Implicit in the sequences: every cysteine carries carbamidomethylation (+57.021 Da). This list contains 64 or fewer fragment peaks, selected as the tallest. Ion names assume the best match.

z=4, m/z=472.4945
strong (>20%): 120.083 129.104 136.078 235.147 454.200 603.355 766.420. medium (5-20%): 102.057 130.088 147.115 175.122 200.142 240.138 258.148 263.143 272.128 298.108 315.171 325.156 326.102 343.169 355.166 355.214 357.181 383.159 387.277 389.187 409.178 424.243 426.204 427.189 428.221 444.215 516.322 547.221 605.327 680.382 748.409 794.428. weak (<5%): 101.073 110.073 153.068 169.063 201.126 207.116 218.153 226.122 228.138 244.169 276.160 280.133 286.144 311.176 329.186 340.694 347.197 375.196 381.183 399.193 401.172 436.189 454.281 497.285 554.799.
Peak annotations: y1 +K (147.12) | y2 +A (218.15) | y3 +H (355.21) | y4 +V (454.28) | y6 +PE (680.38) | y6^2 (340.69) | y7 +N (794.43) | y9^2 +AK (497.29) | y10^2 +D (554.80) | y11^2 +T (605.33) | y1-H2O (129.10) | y1-NH3 (130.09) | y2-H2O (200.14) | y2-NH3 (201.13) | b5-H2O (547.22) | a1 (101.07) | imm E (102.06) | imm H (110.07) | imm F (120.08)
Best hit: QSFSDLTDAKNPEVHAK
Probability correct: 99%
Mods: none
Chemical formula: C81H127N23O29
Calculated mass: 1885.9170 Da
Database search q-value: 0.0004
Precursor neutral mass: 1885.949 Da

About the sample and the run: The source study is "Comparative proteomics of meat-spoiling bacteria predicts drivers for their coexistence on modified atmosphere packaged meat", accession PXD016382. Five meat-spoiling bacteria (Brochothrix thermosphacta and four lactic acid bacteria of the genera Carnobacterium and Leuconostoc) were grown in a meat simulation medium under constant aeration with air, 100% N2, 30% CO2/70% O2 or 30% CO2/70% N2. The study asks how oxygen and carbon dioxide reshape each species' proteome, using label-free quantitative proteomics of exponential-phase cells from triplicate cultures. Recorded for this sample: material: bacterial cells; medium: meat simulation medium; time: exponential growth phase. The sample was digested using trypsin. Instrument = Q Exactive HF-X; fragmentation = HCD.